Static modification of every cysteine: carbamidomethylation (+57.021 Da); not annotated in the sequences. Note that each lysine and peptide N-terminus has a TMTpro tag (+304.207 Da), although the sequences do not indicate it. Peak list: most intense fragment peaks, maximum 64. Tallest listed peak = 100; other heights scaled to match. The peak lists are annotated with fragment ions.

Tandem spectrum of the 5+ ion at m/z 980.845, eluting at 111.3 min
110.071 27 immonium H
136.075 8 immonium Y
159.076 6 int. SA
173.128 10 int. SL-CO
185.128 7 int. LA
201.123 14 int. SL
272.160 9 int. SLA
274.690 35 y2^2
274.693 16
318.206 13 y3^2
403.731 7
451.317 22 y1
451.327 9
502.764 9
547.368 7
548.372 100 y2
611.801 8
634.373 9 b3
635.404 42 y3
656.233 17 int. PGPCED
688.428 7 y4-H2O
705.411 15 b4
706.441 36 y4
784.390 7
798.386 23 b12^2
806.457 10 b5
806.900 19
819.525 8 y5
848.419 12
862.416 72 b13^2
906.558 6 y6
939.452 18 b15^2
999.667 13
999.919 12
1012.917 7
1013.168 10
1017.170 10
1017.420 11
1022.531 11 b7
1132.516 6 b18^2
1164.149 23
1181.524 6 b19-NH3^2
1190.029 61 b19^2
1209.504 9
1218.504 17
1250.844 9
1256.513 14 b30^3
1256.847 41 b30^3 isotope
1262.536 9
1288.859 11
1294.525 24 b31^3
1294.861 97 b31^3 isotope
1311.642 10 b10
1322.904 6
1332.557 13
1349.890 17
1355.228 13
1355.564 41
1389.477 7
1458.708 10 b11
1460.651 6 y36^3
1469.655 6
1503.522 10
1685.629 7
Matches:
- ESLATSEMSAFHQPGPCEDPSCLTHGDYY[Phospho]DNLSLASPK	tentative, 50%
- ESLATSEMSAFHQPGPCEDPSCLTHGDY[Phospho]YDNLSLASPK	tentative, 45%
The doubt is over which residue is modified.
From protein: LIM domain-containing protein 1 (LIMD1, Q9UGP4)
Location: 152-189
Species: Homo sapiens

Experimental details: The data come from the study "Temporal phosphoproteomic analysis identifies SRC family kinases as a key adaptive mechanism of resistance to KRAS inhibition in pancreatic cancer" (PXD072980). Sample from Homo sapiens. Recorded for this sample: material: pancreatic cancer cells. Enzyme: trypsin. Mass spectrometer Orbitrap Exploris 480, fragmentation HCD.